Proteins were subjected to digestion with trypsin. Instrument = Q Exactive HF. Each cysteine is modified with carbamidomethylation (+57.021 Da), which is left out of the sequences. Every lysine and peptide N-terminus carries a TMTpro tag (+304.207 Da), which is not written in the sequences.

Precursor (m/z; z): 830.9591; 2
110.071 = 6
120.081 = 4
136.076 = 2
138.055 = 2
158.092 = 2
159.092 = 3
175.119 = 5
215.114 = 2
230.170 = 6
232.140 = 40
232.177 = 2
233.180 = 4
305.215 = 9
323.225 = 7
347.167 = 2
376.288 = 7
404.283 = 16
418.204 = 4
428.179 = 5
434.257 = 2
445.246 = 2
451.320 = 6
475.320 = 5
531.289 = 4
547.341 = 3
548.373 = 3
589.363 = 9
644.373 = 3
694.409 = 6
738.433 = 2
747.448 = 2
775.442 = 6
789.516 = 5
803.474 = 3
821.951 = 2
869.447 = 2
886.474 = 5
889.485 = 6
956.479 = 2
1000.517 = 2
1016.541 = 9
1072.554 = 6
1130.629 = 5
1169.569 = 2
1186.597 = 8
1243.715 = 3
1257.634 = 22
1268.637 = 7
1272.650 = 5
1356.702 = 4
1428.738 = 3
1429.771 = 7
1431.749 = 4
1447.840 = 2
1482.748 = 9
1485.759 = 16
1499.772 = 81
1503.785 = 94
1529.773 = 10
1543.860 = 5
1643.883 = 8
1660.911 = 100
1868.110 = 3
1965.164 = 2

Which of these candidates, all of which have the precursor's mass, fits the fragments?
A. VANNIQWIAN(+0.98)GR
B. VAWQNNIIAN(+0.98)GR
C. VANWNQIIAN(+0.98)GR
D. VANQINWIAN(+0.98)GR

Option C. Matched b and y ions stand at 14 for A, 14 for B, 18 for C and 14 for D.

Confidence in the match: confident, 99%
Interpreted peaks: y1 at 175.119 | y2 at 232.140 | y3 at 347.167 | y4 at 418.204 | y5 at 531.289 | y6 at 644.373 | y8 at 886.474 | y9 at 1072.554 | y10 at 1186.597 | y11 at 1257.634 | b1 at 404.283 | b2 at 475.320 | b3 at 589.363 | b4 at 775.442 | b5 at 889.485 | b7 at 1130.629 | b8 at 1243.715 | b10 at 1429.771 | y1-NH3 at 158.092 | y2-NH3 at 215.114 | y8-NH3 at 869.447 | y10-NH3 at 1169.569 | b6-NH3 at 1000.517 | a1 at 376.288 | a4 at 747.448 | precursor-H2O++ at 821.951 | precursor at 1660.911 | Imm-W at 159.092 | cleaved tag at 305.215